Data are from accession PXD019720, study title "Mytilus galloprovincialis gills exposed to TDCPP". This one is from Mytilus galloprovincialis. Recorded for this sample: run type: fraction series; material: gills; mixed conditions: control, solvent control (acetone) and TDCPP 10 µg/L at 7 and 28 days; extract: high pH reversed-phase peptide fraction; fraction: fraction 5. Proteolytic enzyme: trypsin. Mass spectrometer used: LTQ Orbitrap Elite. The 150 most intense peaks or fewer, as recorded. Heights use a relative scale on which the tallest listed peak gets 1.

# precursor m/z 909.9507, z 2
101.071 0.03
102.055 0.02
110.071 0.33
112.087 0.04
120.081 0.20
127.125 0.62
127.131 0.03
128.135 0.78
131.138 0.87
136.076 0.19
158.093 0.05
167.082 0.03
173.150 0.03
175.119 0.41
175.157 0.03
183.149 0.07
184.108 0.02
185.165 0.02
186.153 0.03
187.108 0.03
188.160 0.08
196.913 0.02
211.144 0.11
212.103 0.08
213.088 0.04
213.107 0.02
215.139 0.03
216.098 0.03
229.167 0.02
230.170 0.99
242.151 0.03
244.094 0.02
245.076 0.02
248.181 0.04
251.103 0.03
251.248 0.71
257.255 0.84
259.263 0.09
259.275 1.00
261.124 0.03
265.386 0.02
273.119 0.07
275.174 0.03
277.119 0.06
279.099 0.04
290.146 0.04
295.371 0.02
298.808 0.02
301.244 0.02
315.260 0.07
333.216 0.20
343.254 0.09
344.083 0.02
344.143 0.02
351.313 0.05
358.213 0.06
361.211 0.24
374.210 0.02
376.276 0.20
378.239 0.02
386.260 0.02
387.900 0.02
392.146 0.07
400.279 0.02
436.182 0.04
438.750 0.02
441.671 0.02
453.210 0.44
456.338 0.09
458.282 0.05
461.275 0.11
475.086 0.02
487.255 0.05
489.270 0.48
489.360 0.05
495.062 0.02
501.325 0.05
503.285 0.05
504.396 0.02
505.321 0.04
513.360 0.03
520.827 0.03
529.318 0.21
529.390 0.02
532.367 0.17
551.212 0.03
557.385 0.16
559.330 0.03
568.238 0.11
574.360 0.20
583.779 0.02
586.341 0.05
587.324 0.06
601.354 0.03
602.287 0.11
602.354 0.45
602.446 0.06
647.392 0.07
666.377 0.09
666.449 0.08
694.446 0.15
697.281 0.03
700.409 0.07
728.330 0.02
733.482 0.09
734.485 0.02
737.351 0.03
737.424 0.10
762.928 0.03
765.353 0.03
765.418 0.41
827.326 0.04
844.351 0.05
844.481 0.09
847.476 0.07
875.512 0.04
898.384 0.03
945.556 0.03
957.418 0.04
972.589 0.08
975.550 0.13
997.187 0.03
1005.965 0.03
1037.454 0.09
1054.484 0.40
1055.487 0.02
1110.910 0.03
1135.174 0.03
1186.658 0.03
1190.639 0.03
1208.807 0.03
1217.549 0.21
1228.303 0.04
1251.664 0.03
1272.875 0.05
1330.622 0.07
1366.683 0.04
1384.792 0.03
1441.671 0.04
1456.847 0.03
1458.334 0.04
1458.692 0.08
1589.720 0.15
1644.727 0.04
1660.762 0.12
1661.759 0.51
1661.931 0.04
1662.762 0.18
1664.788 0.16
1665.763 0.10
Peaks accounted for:
mz,ion
175.119,y1 +R
290.146,y2 +D
453.210,y3 +Y
568.238,y4 +D
697.281,y5 +E
844.351,y6 +F
1054.484,y8 +PL
1217.549,y9 +Y
1330.622,y10 +L
1458.692,y11 +Q
361.211,b1 +[TMT6plex]-M
489.270,b2 +Q
602.354,b3 +L
765.418,b4 +Y
975.550,b6 +PL
1251.664,b8 +FE
1366.683,b9 +D
158.093,y1-NH3
273.119,y2-NH3
436.182,y3-NH3
551.212,y4-NH3
827.326,y6-NH3
1037.454,y8-NH3
1441.671,y11-NH3
333.216,a1
461.275,a2
574.360,a3
737.424,a4
358.213,internal-PLF
374.210,internal-LYP
392.146,internal-FED
487.255,internal-PLFE
602.287,internal-PLFED
101.071,immonium Q
102.055,immonium E
112.087,immonium R-NH3
120.081,immonium F
136.076,immonium Y
230.170,intact tag
127.125,reporter
127.131,reporter
128.135,reporter
131.138,reporter
1055.487,y8 isotope
Plausible peptides:
1) [TMT6plex]-MQLYPLFEDYDR | 99%
PTMs: a TMT 6/10/11-plex tag on the N-terminus
Chemical formula: C81[13C]4H124N17[15N]O24S
Protein match: Uncharacterized protein (MGAL_10B048345, A0A8B6EE40)
Location: 1044-1055
Measured neutral mass: 1817.887 Da
Order not shown by the fragments: P5-L6